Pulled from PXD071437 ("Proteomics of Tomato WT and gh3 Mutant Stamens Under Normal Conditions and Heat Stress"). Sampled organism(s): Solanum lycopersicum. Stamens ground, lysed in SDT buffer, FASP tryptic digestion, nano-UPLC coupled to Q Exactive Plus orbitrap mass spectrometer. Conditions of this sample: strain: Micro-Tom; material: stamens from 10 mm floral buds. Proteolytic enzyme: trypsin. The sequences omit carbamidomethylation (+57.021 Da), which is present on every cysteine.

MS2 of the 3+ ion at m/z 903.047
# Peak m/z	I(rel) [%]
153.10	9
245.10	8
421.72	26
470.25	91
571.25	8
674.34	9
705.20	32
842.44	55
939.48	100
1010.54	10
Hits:
1. M(ox)YQGAGGEAGAPMDDDDAPPAGSTGAGPK [outside chance, 35%]
2. MYQGAGGEAGAPM(ox)DDDDAPPAGSTGAGPK [outside chance, 25%]
Positional isomers that this scan does not fully resolve.
Neutral mass: 2706.119 Da
Explained peaks for the leading candidate: 939.48 [y11] | 470.25 [y11 2+] | 842.44 [y10] | 421.72 [y10 2+] | 1010.54 [y12] | 674.34 [y8]